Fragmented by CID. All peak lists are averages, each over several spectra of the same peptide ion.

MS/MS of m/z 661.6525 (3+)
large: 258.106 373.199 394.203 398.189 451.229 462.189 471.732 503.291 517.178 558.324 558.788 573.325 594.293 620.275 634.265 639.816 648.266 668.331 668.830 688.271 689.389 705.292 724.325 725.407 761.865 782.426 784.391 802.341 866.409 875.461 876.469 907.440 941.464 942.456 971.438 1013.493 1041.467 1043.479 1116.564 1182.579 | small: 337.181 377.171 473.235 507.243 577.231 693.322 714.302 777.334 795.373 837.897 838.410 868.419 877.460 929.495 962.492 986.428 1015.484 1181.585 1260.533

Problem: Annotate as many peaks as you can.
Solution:
- 373.199: y3
- 725.407: y7
- 782.426: y8
- 942.456: y9
- 471.732: y9^2
- 1013.493: y10
- 507.243: y10^2
- 1181.585: y12
- 639.816: y13^2
- 668.331: y14^2
- 258.106: b3
- 462.189: b5
- 648.266: b6
- 705.292: b7
- 802.341: b8
- 1041.467: b11
- 620.275: a6
- 337.181: PPAA internal
- 668.830: y14^2 isotope

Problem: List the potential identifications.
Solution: AADFGWGPPAAC[Carbamidomethyl]GPAALPEK, confident, 99%

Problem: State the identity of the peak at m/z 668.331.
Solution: Assignment for m/z 668.331: y14^2, i.e. the last 14 residues (GPPAACGPAALPEK), charge 2+.

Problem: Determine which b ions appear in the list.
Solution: b3, b5, b6, b7, b8 and b11.

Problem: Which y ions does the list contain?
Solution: y3, y7, y8, y9, y10, y12, y13 and y14.